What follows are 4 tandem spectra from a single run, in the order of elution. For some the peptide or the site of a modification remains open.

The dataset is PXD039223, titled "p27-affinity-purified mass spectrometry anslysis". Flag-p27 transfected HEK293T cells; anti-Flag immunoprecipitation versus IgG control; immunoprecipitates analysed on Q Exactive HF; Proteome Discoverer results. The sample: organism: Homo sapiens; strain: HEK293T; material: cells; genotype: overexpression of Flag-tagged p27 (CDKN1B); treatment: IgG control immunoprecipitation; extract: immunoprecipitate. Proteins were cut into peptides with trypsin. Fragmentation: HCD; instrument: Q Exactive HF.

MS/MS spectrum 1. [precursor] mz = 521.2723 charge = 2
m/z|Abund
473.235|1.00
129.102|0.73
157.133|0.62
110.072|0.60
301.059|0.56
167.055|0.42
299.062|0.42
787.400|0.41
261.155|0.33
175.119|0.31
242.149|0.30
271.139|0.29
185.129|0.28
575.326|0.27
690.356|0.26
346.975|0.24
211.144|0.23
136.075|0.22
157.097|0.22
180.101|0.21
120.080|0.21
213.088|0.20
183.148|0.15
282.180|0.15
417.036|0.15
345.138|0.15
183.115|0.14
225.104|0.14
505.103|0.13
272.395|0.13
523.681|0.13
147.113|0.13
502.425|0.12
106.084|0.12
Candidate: no reliable match
Precursor neutral mass: 1040.530 Da

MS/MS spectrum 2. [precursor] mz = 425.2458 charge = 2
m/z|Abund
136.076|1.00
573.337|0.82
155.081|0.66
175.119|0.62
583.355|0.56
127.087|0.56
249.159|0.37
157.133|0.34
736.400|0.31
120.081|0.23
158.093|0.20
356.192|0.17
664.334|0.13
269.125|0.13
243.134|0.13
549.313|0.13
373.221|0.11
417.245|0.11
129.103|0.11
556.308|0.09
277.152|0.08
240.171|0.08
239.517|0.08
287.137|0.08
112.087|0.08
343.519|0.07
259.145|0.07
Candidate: no confident match
Precursor neutral mass: 848.477 Da

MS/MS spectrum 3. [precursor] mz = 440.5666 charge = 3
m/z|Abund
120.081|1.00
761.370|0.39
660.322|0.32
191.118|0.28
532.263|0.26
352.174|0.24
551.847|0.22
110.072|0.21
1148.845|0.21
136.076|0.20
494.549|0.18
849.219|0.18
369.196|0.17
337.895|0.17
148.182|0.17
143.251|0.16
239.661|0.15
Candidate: AGVIAFTGAYHGR
Confidence: 90%
Mods: none; Elemental formula: C60H90N18O16; Cleavages seen: 4 of 12; Precursor neutral mass: 1318.678 Da
Interpreted peaks: 110.07: imm H, 120.08: imm F, 136.08: imm Y, 352.17: y3-NH3, 369.20: y3, 532.26: y4, 660.32: y6, 761.37: y7

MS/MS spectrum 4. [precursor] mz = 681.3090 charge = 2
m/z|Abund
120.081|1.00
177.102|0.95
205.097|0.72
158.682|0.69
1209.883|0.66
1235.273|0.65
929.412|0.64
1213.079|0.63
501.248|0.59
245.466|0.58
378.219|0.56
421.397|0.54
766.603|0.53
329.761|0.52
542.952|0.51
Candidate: GFVEANQDYYR
Confidence: 75%
Precursor neutral mass: 1360.603 Da
Interpreted peaks: 120.08: imm F, 177.10: a2, 205.10: b2, 501.25: y3, 929.41: y7